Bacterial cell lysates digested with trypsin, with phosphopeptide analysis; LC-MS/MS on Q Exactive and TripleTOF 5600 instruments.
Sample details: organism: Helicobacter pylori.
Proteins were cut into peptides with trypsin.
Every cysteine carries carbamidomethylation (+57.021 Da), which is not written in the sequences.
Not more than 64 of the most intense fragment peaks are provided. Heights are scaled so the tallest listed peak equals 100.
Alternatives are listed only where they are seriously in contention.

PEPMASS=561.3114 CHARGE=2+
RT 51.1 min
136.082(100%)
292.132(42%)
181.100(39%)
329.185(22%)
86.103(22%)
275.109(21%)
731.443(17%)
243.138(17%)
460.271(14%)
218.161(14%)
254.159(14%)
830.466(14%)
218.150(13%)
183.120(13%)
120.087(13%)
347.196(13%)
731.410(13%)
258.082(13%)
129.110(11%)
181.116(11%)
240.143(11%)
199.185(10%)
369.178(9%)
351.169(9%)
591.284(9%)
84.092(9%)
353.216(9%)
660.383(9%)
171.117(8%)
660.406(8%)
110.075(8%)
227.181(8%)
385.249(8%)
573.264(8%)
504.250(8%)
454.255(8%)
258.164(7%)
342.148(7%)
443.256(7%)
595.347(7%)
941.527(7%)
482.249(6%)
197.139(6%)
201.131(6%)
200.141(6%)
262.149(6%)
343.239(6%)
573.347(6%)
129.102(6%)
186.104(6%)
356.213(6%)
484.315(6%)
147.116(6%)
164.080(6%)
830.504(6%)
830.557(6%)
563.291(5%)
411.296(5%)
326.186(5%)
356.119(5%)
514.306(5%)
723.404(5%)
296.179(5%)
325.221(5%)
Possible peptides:
1. YQVASLLEAK, probability 0.99
PTMs: none
Elemental formula: C51H84N12O16
Mass error: -4.1 ppm
Backbone bonds with an ion: 8 of 9
Neutral mass: 1120.608 Da
Order not fixed by the main ion series: Y1-Q2
Peak assignments: 136.08 -> a1, 292.13 -> b2, 329.19 -> y3-H2O, 275.11 -> b2-NH3, 731.44 -> y7, 460.27 -> y4, 218.15 -> y2, 347.20 -> y3, 660.38 -> y6, 385.25 -> internal-ASLL, 443.26 -> y4-NH3, 941.53 -> y9-NH3, 201.13 -> y2-NH3, 200.14 -> y2-H2O, 573.35 -> y5, 129.10 -> y1-H2O, 147.12 -> y1, 830.50 -> y8